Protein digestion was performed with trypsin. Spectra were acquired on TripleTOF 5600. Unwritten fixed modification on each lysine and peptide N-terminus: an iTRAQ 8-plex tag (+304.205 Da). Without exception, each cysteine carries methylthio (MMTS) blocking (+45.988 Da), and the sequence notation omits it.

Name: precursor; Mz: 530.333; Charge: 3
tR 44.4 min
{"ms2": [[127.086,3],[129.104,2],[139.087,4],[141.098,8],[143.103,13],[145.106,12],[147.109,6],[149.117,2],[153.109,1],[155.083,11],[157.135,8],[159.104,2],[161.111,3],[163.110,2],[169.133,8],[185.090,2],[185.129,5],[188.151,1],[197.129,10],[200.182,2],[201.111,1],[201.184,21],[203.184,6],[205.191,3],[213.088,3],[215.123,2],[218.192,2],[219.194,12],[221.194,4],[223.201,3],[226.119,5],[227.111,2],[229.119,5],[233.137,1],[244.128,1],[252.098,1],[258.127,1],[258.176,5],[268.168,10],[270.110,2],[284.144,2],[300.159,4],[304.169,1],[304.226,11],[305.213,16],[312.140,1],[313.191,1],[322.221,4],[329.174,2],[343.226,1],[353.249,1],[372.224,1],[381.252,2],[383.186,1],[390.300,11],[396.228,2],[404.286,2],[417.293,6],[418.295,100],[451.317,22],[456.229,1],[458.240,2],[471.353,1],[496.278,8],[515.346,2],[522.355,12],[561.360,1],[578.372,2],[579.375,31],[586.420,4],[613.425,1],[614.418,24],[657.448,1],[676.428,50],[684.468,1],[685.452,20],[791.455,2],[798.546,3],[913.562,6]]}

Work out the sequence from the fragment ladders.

The precursor at m/z 530.333 with charge 3+ has a neutral mass of 1587.977 Da.

In the y series, reading runs from the C-terminus and begins at water plus a proton (19.018):
y1 451.317: +432.299 = K(+304.21)
y2 522.355: +71.038 = A
y3 579.375: +57.020 = G
y4 676.428: +97.053 = P
y5 791.455: +115.027 = D
MH+ - last y ion: 797.53 = an unassigned stretch

b ions: N-terminus first, starting mass one proton (1.007):
b1 418.295: +417.288 = L/I with the terminal +304.21
b2 515.346: +97.051 = P
b3 614.418: +99.072 = V
b4 685.452: +71.034 = A
b6 913.562: +228.110 = possibly D + L/I, or E + V, or M + P

Between the cleavages of b 685.452 and y 791.455, by the precursor mass: 113.08 = L/I

The matched sequence, LPVALDPGAK, has a theoretical mass of 1587.981 Da. These steps cannot tell L from I.

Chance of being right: 99%
Assignments: 127.086 internal PG-CO, 155.083 internal PG, 157.135 internal AL-CO, 169.133 internal PV-CO, 185.090 internal DP-CO, 185.129 internal AL, 197.129 internal PV, 213.088 internal DP, 226.119 internal PGA, 229.119 internal LD, 305.213 whole tag, 390.300 a1, 396.228 y5 2+, 418.295 b1, 451.317 y1, 496.278 internal PVALD, 515.346 b2, 522.355 y2, 561.360 y3-H2O, 579.375 y3, 586.420 a3, 614.418 b3, 676.428 y4, 685.452 b4, 791.455 y5, 913.562 b6